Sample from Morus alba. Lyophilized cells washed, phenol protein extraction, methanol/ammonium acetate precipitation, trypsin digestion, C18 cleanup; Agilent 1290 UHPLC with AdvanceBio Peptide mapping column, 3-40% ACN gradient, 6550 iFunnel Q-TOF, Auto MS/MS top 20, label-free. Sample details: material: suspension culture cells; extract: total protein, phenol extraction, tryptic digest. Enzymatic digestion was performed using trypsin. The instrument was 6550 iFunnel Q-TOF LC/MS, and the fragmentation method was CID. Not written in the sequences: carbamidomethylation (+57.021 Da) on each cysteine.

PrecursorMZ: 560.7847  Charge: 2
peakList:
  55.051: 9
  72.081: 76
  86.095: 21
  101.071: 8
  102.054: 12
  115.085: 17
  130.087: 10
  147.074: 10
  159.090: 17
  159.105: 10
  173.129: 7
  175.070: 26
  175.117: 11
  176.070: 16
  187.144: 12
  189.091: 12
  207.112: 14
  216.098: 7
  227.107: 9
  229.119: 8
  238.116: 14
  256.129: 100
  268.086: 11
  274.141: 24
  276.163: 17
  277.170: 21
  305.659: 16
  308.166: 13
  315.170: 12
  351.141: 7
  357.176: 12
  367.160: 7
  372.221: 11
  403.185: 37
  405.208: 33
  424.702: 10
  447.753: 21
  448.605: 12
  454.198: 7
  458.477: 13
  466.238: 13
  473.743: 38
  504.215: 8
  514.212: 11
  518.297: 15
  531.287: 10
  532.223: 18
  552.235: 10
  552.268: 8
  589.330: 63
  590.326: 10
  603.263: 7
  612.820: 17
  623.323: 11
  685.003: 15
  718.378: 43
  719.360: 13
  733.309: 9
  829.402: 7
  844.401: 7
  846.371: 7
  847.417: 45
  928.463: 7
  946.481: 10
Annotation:
256.129 b3-H2O
72.081 immonium V
589.330 y5
847.417 y7
718.378 y6
473.743 y8++
403.185 b4
405.208 y3
175.070 b2
274.141 b3
86.095 immonium L/I
532.223 b5
276.163 y2
518.297 y4
102.054 immonium E
514.212 b5-H2O
175.117 y1
946.481 y8
147.074 a2
229.119 int. VE
552.268 p-NH3++
829.402 y7-H2O
928.463 y8-H2O
603.263 b6
Assignment: SSVEEAIETR, probability 90%
Modified residues: none; Formula: C45H77N13O20; Calculated monoisotopic mass: 1119.5408 Da; Intensity explained: 58%; Cleavages seen: 8 of 9; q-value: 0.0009; Protein: Apoptotic chromatin condensation inducer in the nucleus (L484_020120, W9RB93); Residues: 564-573